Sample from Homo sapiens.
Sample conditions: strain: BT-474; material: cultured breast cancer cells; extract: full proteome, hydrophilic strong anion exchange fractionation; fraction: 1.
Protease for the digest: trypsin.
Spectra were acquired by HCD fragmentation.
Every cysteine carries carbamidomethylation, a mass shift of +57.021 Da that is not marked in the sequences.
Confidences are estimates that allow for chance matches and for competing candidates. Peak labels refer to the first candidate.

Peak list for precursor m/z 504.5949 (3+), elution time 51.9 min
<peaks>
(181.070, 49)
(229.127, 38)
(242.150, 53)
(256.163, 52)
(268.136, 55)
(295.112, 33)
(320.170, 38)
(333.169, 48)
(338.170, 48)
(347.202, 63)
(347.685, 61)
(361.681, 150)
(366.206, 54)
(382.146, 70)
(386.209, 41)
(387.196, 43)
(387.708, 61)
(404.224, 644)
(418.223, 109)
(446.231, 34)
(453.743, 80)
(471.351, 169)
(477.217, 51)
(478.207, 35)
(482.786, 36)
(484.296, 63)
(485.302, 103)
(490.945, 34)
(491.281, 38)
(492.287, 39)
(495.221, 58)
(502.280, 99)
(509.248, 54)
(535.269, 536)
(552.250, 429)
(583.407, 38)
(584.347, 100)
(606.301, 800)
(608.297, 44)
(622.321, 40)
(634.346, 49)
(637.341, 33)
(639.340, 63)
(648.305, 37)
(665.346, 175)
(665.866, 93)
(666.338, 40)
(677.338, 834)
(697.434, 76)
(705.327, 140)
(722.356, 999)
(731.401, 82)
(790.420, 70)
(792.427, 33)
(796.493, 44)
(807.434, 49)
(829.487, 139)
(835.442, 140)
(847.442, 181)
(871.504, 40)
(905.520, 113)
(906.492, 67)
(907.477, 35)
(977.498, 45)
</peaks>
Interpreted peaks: y3 at 347.202; y4 at 404.224; y5 at 535.269; y5^2 at 268.136; y6 at 606.301; y7 at 677.338; y8 at 790.420; y9 at 847.442; b1 at 181.070; b3 at 295.112; b4 at 382.146; b6 at 552.250; b7^2 at 333.169; b8 at 722.356; b8^2 at 361.681; b9 at 835.442; b9^2 at 418.223; b10^2 at 453.743; y2-NH3 at 229.127; y4-H2O at 386.209; y4-NH3 at 387.196; b5-H2O at 477.217; int(GLA) at 242.150; int(LAA) at 256.163
Best hit: [Carbamyl]-HGGSLGLGLAAMGTAR (confidence 99%)
Chemical formula: C62H106N22O20S
Monoisotopic mass: 1510.7674 Da
Intensity explained: 68%
Cleavages seen: 11 of 15
Organism: Homo sapiens
Order not fixed by the main ion series: L5-G6, T14-R16